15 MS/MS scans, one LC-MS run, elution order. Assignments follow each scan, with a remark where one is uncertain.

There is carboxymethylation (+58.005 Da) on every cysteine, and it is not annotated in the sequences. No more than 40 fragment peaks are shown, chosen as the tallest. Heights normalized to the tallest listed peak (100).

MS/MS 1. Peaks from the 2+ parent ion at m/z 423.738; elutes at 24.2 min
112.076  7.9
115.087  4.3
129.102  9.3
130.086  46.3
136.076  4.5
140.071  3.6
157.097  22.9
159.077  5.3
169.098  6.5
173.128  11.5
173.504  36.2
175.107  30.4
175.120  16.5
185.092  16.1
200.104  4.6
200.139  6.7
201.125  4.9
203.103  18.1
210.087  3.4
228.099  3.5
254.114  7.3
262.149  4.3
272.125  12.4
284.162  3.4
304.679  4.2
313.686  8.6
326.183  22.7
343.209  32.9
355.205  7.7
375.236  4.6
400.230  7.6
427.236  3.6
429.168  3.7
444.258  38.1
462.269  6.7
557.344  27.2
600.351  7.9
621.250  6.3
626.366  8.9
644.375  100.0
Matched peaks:
internal-PA	169.098
internal-SL-CO	173.128
a2+	175.107
y1+	175.120
b2-H2O+	185.092
internal-SL	201.125
b2+	203.103
b3-H2O+	272.125
y6-H2O++	313.686
y3-NH3+	326.183
y3+	343.209
y4-NH3+	427.236
y4+	444.258
y5+	557.344
y6-H2O+	626.366
y6+	644.375
First choice: TTSLTPAR (confidence 0.90)
Taxon: Mytilus edulis
Precursor neutral mass: 845.461 Da
Stretches of unproven order: P6-A7

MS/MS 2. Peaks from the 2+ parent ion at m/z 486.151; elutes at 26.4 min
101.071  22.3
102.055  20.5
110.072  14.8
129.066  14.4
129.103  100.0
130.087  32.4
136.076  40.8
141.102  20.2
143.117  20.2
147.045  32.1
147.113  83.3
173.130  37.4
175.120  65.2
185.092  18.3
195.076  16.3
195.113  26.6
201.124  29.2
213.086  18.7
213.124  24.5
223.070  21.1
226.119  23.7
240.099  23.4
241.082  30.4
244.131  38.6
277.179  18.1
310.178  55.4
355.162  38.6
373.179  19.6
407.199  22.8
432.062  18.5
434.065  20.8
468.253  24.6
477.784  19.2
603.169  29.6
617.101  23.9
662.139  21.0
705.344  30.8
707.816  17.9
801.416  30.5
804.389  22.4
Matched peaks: no ion series assigned
First choice: none found
Precursor neutral mass: 970.287 Da

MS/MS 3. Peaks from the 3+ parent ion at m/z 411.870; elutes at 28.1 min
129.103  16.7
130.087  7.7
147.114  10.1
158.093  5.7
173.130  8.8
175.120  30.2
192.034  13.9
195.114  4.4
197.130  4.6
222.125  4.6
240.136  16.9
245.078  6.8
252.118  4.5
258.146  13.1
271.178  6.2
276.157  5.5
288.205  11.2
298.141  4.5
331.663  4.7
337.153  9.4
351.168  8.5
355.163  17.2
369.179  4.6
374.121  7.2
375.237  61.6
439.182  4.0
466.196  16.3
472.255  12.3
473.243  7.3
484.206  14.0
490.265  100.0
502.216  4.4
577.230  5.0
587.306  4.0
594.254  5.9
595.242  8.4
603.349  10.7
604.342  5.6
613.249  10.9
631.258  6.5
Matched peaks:
y1-NH3+	158.093
y1+	175.120
b2-H2O+	240.136
internal-DE	245.078
b2+	258.146
y2-NH3+	271.178
y2+	288.205
b3-H2O+	355.163
internal-DEE	374.121
y3+	375.237
y4-H2O+	472.255
y4-NH3+	473.243
b4-H2O+	484.206
y4+	490.265
b4+	502.216
y5+	603.349
b5-H2O+	613.249
b5+	631.258
First choice: EKDEEIDSIR (confidence 0.99)
Taxon: Mytilus edulis
Precursor neutral mass: 1232.588 Da
Stretches of unproven order: E1-K2, D3-E4

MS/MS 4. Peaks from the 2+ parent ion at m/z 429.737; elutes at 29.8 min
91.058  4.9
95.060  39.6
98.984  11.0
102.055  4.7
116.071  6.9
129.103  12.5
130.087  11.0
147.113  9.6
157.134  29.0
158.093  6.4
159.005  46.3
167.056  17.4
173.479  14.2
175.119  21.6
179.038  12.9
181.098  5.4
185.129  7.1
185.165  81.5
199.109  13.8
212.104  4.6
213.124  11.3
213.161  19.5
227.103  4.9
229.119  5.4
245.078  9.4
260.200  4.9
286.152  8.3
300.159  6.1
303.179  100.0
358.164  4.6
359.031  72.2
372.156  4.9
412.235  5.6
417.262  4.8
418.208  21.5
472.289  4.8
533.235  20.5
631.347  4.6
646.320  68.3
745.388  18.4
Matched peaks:
y1-NH3+	158.093
y1+	175.119
a2+	185.165
b2+	213.161
internal-ID	229.119
y2-NH3+	286.152
y2+	303.179
y3+	418.208
y4+	533.235
y5+	646.320
y6+	745.388
First choice: IVIDDQR (confidence 0.98)
Precursor neutral mass: 857.459 Da
Stretches of unproven order: none

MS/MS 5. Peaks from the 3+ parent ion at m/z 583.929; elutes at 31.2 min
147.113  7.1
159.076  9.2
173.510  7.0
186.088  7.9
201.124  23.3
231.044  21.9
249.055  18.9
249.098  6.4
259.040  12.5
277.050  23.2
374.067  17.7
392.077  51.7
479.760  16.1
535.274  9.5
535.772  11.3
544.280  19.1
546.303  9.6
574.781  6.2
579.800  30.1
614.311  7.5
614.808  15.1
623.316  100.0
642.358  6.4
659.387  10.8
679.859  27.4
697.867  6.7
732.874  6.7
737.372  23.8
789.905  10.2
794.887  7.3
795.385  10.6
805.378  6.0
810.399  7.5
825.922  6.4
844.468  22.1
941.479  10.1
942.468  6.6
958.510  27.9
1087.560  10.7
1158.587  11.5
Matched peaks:
y1+	147.113
internal-SA	159.076
internal-GQ	186.088
internal-LS	201.124
a2+	249.055
b2-H2O+	259.040
b2+	277.050
b3-H2O+	374.067
b3+	392.077
y8++	479.760
y9-H2O++	535.274
y9-NH3++	535.772
y9++	544.280
y4+	546.303
y10++	579.800
y11-H2O++	614.311
y11-NH3++	614.808
y11++	623.316
y5-NH3+	642.358
y5+	659.387
y12++	679.859
y13++	737.372
y14++	794.887
y14++ iso1	795.385
y7+	844.468
y8-NH3+	941.479
y8+	958.510
y9+	1087.560
y10+	1158.587
First choice: CDDLSAENGQLRNEK (confidence 0.99)
Taxon: Mytilus edulis
Precursor neutral mass: 1748.765 Da
Stretches of unproven order: G9-Q10, R12-E14

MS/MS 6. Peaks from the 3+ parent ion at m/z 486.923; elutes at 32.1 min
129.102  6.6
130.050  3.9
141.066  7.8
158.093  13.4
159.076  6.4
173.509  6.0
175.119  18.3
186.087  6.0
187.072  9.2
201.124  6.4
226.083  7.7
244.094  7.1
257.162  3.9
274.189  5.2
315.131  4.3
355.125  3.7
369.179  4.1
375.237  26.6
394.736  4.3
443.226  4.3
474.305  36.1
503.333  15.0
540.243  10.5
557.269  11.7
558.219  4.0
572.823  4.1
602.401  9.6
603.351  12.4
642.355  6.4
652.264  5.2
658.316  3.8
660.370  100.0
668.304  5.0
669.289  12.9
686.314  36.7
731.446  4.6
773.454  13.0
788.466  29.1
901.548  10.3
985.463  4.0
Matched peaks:
y1-NH3+	158.093
internal-GE-CO	159.076
y1+	175.119
internal-NA	186.087
internal-GE	187.072
internal-VT	201.124
internal-EN-H2O	226.083
internal-EN	244.094
y2-NH3+	257.162
y2+	274.189
internal-NAE	315.131
y3+	375.237
b4+	443.226
y4+	474.305
b5-NH3+	540.243
b5+	557.269
y5+	603.351
y6-H2O+	642.355
a6+	658.316
y6+	660.370
b6-H2O+	668.304
b6-NH3+	669.289
b6+	686.314
y7+	773.454
b9+	985.463
First choice: KNAENELGEVTVR (confidence 0.99)
Taxon: Mytilus edulis
Precursor neutral mass: 1457.747 Da
Stretches of unproven order: K1-E4

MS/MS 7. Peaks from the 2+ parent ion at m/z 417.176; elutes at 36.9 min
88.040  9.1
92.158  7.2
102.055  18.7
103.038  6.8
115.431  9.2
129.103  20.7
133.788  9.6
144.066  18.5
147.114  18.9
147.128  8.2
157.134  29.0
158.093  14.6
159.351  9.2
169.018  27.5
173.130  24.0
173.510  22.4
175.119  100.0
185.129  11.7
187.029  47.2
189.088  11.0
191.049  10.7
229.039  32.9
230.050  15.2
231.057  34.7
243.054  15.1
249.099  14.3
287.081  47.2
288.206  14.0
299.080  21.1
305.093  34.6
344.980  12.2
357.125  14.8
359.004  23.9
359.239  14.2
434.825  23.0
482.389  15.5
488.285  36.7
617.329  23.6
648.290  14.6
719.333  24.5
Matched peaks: no ion series assigned
First choice: no peptide assigned
Precursor neutral mass: 832.337 Da

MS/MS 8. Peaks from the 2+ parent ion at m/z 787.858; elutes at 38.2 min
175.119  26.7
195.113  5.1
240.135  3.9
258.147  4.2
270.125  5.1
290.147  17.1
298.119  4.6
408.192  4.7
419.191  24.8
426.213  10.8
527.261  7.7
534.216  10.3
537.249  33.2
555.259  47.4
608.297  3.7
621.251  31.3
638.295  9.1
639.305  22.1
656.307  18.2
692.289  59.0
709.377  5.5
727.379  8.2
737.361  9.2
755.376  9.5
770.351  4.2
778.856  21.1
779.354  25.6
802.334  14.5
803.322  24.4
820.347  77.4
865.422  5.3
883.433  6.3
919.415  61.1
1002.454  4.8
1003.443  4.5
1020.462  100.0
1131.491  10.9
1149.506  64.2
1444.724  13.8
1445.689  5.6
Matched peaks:
y1+	175.119
internal-KE-H2O	240.135
internal-KE	258.147
a2+	270.125
y2+	290.147
b2+	298.119
y3+	419.191
b3+	426.213
a4+	527.261
y4+	534.216
b4-H2O+	537.249
b4+	555.259
y5+	621.251
b5-H2O+	638.295
y11++	639.305
b5+	656.307
y6+	692.289
a6+	727.379
b6-H2O+	737.361
b6+	755.376
prec-H2O++	778.856
prec-NH3++	779.354
y7-H2O+	802.334
y7-NH3+	803.322
y7+	820.347
b7-H2O+	865.422
b7+	883.433
y8+	919.415
y9-H2O+	1002.454
y9-NH3+	1003.443
y9+	1020.462
y10-H2O+	1131.491
y10+	1149.506
First choice: [Gln->pyro-Glu]-QWKETVQASDEDR (confidence 0.99)
Taxon: Mytilus edulis
Precursor neutral mass: 1573.701 Da
Stretches of unproven order: Q1-W2

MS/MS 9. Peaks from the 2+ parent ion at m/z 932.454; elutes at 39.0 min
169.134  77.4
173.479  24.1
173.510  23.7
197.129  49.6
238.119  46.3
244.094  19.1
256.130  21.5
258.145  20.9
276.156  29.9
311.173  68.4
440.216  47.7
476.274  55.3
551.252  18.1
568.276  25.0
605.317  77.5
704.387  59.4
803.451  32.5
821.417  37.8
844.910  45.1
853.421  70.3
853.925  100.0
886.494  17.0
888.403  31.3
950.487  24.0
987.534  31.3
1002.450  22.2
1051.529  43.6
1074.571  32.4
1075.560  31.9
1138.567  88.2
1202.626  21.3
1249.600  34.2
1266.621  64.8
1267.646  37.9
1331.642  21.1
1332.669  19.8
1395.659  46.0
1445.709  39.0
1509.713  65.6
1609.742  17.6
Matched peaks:
internal-PV-CO	169.134
internal-PV	197.129
b3-H2O+	238.119
internal-NE	244.094
b3+	256.130
y2-H2O+	258.145
y2+	276.156
internal-PVN	311.173
internal-PVNE	440.216
y4+	476.274
internal-PVNEQ	568.276
y5+	605.317
y6+	704.387
y7+	803.451
y15-CH4SO++	821.417
y15-NH3++	844.910
y15++	853.421
y15++ iso1	853.925
y8-CH4SO+	886.494
y8+	950.487
y9-CH4SO+	987.534
y9+	1051.529
y10-CH4SO+	1074.571
y10+	1138.567
y11-CH4SO+	1202.626
y11-NH3+	1249.600
y11+	1266.621
y12+	1395.659
y13-CH4SO+	1445.709
y13+	1509.713
First choice: ASPVNEQSTM[Oxidation]VVETVEK (confidence 0.99)
Taxon: Mytilus edulis
Precursor neutral mass: 1862.893 Da
Stretches of unproven order: A1-S2, T14-V15, E16-K17

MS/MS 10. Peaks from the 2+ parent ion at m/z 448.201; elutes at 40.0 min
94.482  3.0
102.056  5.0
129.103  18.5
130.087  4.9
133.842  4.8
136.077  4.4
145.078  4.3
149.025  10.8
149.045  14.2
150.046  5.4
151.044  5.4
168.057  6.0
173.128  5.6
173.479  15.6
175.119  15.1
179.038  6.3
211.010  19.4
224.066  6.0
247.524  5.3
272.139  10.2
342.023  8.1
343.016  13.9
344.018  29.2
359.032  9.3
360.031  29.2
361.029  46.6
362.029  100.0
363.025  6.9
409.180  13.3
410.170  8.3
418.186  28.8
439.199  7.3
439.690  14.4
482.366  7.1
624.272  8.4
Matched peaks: no ion series assigned
First choice: unknown
Precursor neutral mass: 894.387 Da

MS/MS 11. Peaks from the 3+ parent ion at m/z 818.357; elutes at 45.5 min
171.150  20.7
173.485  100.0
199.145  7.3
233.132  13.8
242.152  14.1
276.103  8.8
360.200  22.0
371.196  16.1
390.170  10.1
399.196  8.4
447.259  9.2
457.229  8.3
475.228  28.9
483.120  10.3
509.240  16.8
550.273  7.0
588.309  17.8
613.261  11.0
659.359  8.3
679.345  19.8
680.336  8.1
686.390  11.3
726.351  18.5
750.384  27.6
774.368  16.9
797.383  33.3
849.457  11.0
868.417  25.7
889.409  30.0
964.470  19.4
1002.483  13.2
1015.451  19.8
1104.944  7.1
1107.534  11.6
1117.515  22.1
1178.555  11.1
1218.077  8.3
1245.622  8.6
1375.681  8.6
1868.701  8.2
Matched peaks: no ion series assigned
First choice: no reliable match
Precursor neutral mass: 2452.049 Da

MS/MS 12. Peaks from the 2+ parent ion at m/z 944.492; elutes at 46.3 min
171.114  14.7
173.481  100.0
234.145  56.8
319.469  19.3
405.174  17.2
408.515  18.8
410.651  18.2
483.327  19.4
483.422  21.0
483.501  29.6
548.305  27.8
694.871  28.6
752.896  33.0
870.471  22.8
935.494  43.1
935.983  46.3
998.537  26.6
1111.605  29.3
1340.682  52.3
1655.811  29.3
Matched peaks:
b2+	171.114
y2+	234.145
y5+	548.305
y12++	694.871
b8+	870.471
prec-H2O++	935.494
prec-NH3++	935.983
b9+	998.537
b10+	1111.605
b12+	1340.682
First choice: VAVDDLTRQLNDSNLSK (confidence 0.90)
Taxon: Mytilus edulis
Precursor neutral mass: 1886.969 Da
Stretches of unproven order: V1-A2, V3-D5, L6-R8, N11-D12, S13-L15, S16-K17

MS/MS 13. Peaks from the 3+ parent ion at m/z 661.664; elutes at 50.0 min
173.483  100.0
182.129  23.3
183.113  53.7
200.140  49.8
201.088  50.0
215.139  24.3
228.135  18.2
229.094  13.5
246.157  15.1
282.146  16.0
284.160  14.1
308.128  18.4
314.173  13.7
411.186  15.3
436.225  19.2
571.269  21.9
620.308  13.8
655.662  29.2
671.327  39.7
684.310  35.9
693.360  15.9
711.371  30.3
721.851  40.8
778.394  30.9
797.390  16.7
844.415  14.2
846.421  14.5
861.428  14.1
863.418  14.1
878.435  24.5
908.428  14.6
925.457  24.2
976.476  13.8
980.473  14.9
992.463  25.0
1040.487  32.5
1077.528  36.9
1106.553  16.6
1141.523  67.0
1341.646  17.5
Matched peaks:
a2+	200.140
internal-AE	201.088
internal-LT	215.139
b2+	228.135
b3-NH3+	282.146
y2+	308.128
internal-AEL	314.173
b4-NH3+	411.186
y3+	436.225
y9++	571.269
y5-CH4SO+	620.308
prec-H2O+++	655.662
y11++	671.327
y5+	684.310
b7-H2O+	711.371
y12++	721.851
y13++	778.394
y6+	797.390
y15++	878.435
y7-NH3+	908.428
y7+	925.457
y8-CH4SO+	976.476
y8+	1040.487
y9-CH4SO+	1077.528
y9+	1141.523
y11+	1341.646
First choice: QVAELTSITDQLTM[Oxidation]KCK (confidence 0.99)
Taxon: Mytilus edulis
Precursor neutral mass: 1981.970 Da
Stretches of unproven order: Q1-V2, A3-E4, S7-I8, T13-M14, C16-K17

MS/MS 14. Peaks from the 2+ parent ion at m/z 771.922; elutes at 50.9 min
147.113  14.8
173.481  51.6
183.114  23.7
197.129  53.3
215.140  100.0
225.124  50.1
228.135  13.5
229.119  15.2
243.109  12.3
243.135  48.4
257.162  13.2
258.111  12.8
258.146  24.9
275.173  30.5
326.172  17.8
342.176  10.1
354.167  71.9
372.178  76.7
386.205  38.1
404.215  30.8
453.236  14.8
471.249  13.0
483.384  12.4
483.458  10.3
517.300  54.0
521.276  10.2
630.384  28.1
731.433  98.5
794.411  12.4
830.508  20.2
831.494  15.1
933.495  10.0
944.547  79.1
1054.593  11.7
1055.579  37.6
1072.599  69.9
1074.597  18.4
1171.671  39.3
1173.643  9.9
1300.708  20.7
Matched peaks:
y1+	147.113
a2+	215.140
b2-H2O+	225.124
internal-VQ	228.135
internal-EV	229.119
internal-QN	243.109
b2+	243.135
y2-H2O+	257.162
internal-EQ	258.111
y2-NH3+	258.146
y2+	275.173
internal-VQN	342.176
b3-H2O+	354.167
b3+	372.178
y3-H2O+	386.205
y3+	404.215
b4-H2O+	453.236
b4+	471.249
y4+	517.300
y5+	630.384
y6+	731.433
b7-H2O+	794.411
y7+	830.508
y8+	944.547
y9-H2O+	1054.593
y9-NH3+	1055.579
y9+	1072.599
y10+	1171.671
y11+	1300.708
First choice: ELEVQNVTLLEQK (confidence 0.99)
Precursor neutral mass: 1541.829 Da
Stretches of unproven order: E1-L2

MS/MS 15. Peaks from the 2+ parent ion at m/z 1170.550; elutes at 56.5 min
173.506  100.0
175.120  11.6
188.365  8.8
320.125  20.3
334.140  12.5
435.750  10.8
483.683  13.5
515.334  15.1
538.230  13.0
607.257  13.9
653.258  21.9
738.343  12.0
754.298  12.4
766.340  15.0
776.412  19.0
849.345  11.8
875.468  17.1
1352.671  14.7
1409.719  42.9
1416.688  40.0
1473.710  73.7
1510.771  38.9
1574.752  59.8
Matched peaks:
y1+	175.120
b3+	320.125
internal-DFA	334.140
y4+	515.334
b5+	538.230
b6+	653.258
a7+	738.343
b7+	766.340
y6+	776.412
y7+	875.468
y13-CH4SO+	1409.719
y12+	1416.688
y13+	1473.710
y14-CH4SO+	1510.771
y14+	1574.752
First choice: FGDFADITGPNSNEVNM[Oxidation]QLVR (confidence 0.99)
Precursor neutral mass: 2339.085 Da
Stretches of unproven order: F1-D3, F4-A5, P10-E14, N16-M17, Q18-V20

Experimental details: Sample origin: Mytilus edulis. Peptides were produced with trypsin as the protease. MS/MS acquired on Orbitrap Fusion.